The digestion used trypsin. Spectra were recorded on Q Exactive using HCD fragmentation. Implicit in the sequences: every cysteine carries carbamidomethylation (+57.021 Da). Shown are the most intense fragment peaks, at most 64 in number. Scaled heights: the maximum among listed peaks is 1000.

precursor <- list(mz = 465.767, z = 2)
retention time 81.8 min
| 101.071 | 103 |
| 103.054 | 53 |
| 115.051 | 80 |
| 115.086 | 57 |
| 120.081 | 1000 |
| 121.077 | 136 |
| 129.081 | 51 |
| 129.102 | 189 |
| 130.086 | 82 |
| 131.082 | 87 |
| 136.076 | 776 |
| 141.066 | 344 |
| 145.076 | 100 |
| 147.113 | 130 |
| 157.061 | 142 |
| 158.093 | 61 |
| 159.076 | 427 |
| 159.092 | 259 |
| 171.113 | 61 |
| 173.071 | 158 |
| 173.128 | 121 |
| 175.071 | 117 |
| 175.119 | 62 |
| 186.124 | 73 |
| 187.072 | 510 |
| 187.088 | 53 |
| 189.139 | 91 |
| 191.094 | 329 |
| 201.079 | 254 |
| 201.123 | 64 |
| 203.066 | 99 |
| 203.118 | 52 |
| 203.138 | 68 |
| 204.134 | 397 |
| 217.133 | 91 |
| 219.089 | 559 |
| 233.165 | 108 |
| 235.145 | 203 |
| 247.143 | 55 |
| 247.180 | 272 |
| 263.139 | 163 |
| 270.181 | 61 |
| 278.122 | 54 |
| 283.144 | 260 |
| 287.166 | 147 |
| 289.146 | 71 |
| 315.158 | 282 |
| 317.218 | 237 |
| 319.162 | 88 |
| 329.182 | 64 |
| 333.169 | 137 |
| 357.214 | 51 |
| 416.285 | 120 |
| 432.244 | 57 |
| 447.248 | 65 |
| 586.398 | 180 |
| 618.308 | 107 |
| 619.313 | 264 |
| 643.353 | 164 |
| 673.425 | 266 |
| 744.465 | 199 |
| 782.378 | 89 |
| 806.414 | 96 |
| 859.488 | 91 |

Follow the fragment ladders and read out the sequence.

The precursor, m/z 465.767 with charge state 2+, has neutral mass 929.519 Da.

y ions: C-terminus first, starting mass water plus a proton (19.018):
y1 147.113: +128.095 = K
y2 204.134: +57.021 = G
y3 317.218: +113.084 = L/I
y4 416.285: +99.067 = V
y6 586.398: +170.113 = possibly A + V, or G + L/I
y7 673.425: +87.027 = S
y8 744.465: +71.040 = A
y9 859.488: +115.023 = D
Between the last y ion and the whole peptide (MH+): 71.04 = A

From these steps alone: ADAS<170.113>VLGK. L is written for L/I.

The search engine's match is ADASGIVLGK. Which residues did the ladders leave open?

170.113 = GI (calculated 170.106)
Its calculated mass is 929.518 Da, and the precursor gives 929.519.

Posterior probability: 0.99
Labelled peaks: y1-H2O 129.102, y1-NH3 130.086, y1 147.113, a2 159.076, y2-H2O 186.124, b2 187.072, y2 204.134, int GIV 270.181, y3 317.218, int ASGI 329.182, int SGIV 357.214, y4 416.285, y6 586.398, y7 673.425, y8 744.465, y9 859.488